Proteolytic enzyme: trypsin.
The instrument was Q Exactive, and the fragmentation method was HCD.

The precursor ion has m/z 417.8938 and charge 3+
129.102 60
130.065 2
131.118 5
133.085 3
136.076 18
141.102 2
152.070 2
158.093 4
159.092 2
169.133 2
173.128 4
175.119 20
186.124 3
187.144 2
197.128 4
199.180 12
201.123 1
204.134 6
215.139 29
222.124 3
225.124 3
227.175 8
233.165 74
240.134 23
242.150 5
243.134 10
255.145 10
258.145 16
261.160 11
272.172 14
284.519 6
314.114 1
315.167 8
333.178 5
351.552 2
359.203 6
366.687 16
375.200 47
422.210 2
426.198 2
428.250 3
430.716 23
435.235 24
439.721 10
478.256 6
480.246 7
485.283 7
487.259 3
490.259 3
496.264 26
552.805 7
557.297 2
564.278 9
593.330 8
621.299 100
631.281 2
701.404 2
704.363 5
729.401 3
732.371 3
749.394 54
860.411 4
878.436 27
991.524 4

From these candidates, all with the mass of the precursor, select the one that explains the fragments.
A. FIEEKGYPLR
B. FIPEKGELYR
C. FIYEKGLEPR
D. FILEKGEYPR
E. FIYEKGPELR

D
Matched b and y fragment ions: 6 for A, 6 for B, 6 for C, 13 for D and 5 for E.

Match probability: 0.99
Annotated peaks:
136.08 → imm(Y)
158.09 → y1-NH3
175.12 → y1
186.12 → internal KG
199.18 → internal IL-CO
215.14 → internal LE-CO
225.12 → internal LE-H2O
227.18 → internal IL
233.17 → a2
240.13 → internal EK-H2O
243.13 → internal LE
255.15 → y2-NH3
258.15 → internal EK
261.16 → b2
272.17 → y2
315.17 → internal EKG
366.69 → y6-NH3^2+
375.20 → y6^2+
428.25 → internal LEKG
430.72 → y7-H2O^2+
435.24 → y3
439.72 → y7^2+
487.26 → y8-H2O^2+
496.26 → y8^2+
552.81 → y9^2+
564.28 → y4
621.30 → y5
732.37 → y6-NH3
749.39 → y6
878.44 → y7
991.52 → y8